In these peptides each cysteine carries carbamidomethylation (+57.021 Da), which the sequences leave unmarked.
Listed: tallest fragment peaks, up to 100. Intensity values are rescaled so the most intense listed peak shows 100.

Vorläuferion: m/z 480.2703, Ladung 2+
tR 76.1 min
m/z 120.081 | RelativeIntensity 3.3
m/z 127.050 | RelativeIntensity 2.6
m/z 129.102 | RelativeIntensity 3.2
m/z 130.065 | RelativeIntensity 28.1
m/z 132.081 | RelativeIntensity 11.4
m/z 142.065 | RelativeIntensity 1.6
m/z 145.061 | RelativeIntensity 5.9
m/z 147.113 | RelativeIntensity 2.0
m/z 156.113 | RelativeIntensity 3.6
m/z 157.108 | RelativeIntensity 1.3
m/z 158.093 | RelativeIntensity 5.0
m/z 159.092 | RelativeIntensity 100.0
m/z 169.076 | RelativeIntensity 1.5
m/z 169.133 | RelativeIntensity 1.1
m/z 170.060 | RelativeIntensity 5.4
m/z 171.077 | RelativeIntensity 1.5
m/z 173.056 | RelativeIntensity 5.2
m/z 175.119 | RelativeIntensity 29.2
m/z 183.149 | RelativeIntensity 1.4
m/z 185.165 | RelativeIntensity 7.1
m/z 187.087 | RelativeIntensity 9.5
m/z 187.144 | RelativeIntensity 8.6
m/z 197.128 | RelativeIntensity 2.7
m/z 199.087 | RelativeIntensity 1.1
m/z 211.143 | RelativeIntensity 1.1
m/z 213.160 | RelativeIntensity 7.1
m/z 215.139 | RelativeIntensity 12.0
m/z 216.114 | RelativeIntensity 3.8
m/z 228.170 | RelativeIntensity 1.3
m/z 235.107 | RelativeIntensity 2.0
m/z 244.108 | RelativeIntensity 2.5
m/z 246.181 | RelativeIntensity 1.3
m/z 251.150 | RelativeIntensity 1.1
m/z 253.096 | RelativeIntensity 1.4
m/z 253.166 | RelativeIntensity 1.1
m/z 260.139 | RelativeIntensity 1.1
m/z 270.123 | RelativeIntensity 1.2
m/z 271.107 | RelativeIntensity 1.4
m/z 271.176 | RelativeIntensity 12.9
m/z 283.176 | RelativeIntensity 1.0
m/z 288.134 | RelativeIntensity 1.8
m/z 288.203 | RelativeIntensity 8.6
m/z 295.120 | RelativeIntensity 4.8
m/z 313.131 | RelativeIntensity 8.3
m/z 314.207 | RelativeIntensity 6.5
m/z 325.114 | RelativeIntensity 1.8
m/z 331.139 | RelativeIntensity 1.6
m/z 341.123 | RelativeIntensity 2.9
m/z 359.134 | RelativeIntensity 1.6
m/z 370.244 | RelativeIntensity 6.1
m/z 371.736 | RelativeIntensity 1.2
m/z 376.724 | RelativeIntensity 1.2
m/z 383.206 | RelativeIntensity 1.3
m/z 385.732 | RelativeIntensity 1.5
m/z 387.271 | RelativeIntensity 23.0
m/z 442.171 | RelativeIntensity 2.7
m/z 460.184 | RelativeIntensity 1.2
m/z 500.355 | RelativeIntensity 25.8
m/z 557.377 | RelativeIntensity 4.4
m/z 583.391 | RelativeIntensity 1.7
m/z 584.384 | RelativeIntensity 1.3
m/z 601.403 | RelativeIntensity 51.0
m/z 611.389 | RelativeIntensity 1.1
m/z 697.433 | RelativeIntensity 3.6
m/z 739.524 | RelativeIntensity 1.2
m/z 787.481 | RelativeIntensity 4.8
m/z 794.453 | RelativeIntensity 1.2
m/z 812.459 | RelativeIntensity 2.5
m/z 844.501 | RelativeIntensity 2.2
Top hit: N(+0.98)GWTIVIR (confident)
Formula: C44H70N12O12 | Calculated mass: 958.5236 Da | Error: +2.5 ppm | Backbone bonds with an ion: 7 of 7 | Protein match: Methyl-accepting chemotaxis protein (TDE_2270, Q73KE8) | Residues: 268-275 | Organism: Treponema denticola | Neutral mass: 958.526 Da
Annotated peaks:
159.09 imm. W
601.40 y5
175.12 y1
500.36 y4
387.27 y3
271.18 y2-NH3
215.14 int TI
288.20 y2
187.14 int TI-CO
213.16 int IV
185.17 int IV-CO
314.21 int TIV
370.24 y3-NH3
145.06 a2
173.06 b2
158.09 y1-NH3
787.48 y6
216.11 int GW-CO
341.12 b3-H2O
442.17 b4-H2O
197.13 int TI-H2O
244.11 int GW
844.50 y7
288.13 int WT
583.39 y5-H2O
331.14 a3
359.13 b3
385.73 y6-NH3++
157.11 y1-H2O
270.12 int WT-H2O
460.18 b4
260.14 int WT-CO

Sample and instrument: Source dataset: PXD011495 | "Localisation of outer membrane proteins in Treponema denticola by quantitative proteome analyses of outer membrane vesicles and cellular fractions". The sample was obtained from Treponema denticola ATCC 35405. Sample details: strain: ATCC 35405. Proteins were proteolysed with trypsin. Mass spectrometer used: Q Exactive.